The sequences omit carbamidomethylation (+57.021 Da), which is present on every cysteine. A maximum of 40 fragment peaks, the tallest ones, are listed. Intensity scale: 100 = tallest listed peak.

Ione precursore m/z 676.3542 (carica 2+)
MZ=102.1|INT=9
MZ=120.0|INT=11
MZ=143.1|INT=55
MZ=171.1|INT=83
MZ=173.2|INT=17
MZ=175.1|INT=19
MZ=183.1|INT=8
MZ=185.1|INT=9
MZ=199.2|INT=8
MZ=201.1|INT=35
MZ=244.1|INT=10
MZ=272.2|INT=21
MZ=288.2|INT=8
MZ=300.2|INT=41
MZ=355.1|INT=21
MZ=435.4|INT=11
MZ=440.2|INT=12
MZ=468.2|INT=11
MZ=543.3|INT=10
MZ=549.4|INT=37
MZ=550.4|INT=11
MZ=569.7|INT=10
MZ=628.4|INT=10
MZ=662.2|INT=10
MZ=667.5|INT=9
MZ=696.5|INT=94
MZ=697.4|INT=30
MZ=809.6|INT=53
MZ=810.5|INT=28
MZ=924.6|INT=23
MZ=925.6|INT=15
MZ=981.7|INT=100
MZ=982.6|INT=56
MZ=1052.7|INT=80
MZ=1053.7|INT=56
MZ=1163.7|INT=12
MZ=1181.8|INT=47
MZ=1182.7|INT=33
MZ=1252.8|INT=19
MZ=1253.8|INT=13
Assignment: VAEAGDIFNFLR
How sure: 99%
PTMs: none | Chemical formula: C62H94N16O18 | Calculated mass: 1350.6932 Da | Matched intensity: 86% | Bonds covered: 11 of 11 | Protein: Uncharacterized protein (TGME49_200330, A0A125YJ55) | Position in protein: 358-369 | Protein's organism: Toxoplasma gondii | Observed mass: 1350.694 Da
Annotated peaks:
MZ=102.1|INT=9 = unassigned
MZ=120.0|INT=11 = immonium F
MZ=143.1|INT=55 = a2
MZ=171.1|INT=83 = b2
MZ=173.2|INT=17 = unassigned
MZ=175.1|INT=19 = y1
MZ=183.1|INT=8 = unassigned
MZ=185.1|INT=9 = unassigned
MZ=199.2|INT=8 = unassigned
MZ=201.1|INT=35 = unassigned
MZ=244.1|INT=10 = unassigned
MZ=272.2|INT=21 = a3
MZ=288.2|INT=8 = y2
MZ=300.2|INT=41 = b3
MZ=355.1|INT=21 = unassigned
MZ=435.4|INT=11 = y3
MZ=440.2|INT=12 = unassigned
MZ=468.2|INT=11 = unassigned
MZ=543.3|INT=10 = b6
MZ=549.4|INT=37 = y4
MZ=550.4|INT=11 = y4 isotope
MZ=569.7|INT=10 = unassigned
MZ=628.4|INT=10 = a7
MZ=662.2|INT=10 = unassigned
MZ=667.5|INT=9 = prec-H2O²⁺
MZ=696.5|INT=94 = y5
MZ=697.4|INT=30 = y5 isotope
MZ=809.6|INT=53 = y6
MZ=810.5|INT=28 = y6 isotope
MZ=924.6|INT=23 = y7
MZ=925.6|INT=15 = y7 isotope
MZ=981.7|INT=100 = y8
MZ=982.6|INT=56 = y8 isotope
MZ=1052.7|INT=80 = y9
MZ=1053.7|INT=56 = y9 isotope
MZ=1163.7|INT=12 = y10-H2O
MZ=1181.8|INT=47 = y10
MZ=1182.7|INT=33 = y10 isotope
MZ=1252.8|INT=19 = y11
MZ=1253.8|INT=13 = y11 isotope

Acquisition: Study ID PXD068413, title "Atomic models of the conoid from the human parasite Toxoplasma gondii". Species sampled: Toxoplasma gondii. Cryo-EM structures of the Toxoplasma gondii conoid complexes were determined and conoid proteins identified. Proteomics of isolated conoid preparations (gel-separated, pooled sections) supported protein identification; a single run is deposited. The proteins were cleaved with trypsin. Instrument = Orbitrap Eclipse. Fragment tolerance: 0.5 m/z.